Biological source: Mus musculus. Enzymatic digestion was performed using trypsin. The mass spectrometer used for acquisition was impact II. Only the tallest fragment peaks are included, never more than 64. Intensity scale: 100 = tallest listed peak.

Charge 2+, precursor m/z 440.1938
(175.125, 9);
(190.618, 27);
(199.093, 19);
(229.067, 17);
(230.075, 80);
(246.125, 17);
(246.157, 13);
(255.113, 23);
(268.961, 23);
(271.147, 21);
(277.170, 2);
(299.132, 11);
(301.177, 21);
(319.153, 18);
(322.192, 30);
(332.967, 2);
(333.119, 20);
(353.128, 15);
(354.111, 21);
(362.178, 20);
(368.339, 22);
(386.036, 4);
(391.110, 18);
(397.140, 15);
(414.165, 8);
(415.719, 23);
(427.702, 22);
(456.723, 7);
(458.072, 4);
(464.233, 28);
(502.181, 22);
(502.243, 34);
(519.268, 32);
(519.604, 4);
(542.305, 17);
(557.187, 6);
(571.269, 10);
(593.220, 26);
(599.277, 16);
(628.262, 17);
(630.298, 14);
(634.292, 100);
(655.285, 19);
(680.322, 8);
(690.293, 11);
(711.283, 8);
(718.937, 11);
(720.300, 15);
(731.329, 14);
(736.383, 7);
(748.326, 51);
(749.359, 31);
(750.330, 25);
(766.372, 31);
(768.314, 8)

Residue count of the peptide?
The peptide has 7 residues.

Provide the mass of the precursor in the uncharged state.
878.373 Da, the result of (m/z minus 1.00728) times 2.

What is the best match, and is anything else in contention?
MNDWSAR 95%

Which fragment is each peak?
634.292,y5
748.326,y6
502.243,y4-NH3
519.268,y4
333.119,a3
229.067,b2-NH3
246.157,y2

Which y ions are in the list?
y2, y4, y5 and y6.

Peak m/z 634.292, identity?
The signal at m/z 634.292 is annotated y5: the last 5 residues (DWSAR), charge 1+.

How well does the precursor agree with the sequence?
Using the theoretical m/z of 440.1925, one obtains an error of +2.9 ppm.